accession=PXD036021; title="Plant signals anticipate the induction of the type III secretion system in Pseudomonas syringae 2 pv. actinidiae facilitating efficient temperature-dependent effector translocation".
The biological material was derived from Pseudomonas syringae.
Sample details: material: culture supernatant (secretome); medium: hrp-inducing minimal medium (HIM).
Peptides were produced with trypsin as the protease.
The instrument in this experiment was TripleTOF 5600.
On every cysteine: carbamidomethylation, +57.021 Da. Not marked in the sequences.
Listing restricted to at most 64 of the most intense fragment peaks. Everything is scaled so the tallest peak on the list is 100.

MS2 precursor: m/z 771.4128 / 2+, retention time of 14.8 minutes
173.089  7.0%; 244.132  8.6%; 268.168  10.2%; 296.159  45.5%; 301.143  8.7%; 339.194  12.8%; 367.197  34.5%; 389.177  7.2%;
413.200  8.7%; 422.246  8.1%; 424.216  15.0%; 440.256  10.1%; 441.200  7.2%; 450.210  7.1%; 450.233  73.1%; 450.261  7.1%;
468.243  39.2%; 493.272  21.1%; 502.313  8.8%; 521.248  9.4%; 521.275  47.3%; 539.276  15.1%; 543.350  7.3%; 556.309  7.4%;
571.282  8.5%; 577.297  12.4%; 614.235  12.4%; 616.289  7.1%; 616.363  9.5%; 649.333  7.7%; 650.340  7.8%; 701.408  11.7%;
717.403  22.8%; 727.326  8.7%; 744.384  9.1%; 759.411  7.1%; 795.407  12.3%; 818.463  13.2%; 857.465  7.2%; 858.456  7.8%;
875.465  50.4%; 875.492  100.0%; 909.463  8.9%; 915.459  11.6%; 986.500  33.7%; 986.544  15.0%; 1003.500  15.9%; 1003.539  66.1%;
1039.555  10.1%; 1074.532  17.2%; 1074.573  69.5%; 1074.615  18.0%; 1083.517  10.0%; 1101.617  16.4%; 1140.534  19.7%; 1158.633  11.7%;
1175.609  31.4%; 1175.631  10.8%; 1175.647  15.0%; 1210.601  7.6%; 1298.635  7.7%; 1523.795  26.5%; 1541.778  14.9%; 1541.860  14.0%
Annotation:
| m/z | ion |
|---|---|
| 616.363 | y5 |
| 717.403 | y6 |
| 818.463 | y7 |
| 875.492 | y8 |
| 1003.539 | y9 |
| 1074.573 | y10 |
| 1175.631 | y11 |
| 296.159 | b3 |
| 367.197 | b4 |
| 468.243 | b5 |
| 539.276 | b6 |
| 857.465 | y8-H2O |
| 858.456 | y8-NH3 |
| 986.500 | y9-NH3 |
| 493.272 | y9-H2O 2+ |
| 650.340 | y13-H2O 2+ |
| 450.233 | b5-H2O |
| 521.275 | b6-H2O |
| 649.333 | b7-H2O |
| 268.168 | a3 |
Possible sequences:
1. [Gln->pyro-Glu]-QLAATAQGTTNELLK: confident
Calculated mass: 1540.8097 Da
Precursor error: +0.9 ppm
Matched intensity: 54%
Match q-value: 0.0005
Organism: Pseudomonas syringae
Measured neutral mass: 1540.811 Da
Residues whose order the peaks leave open: Q1-A3, N11-K15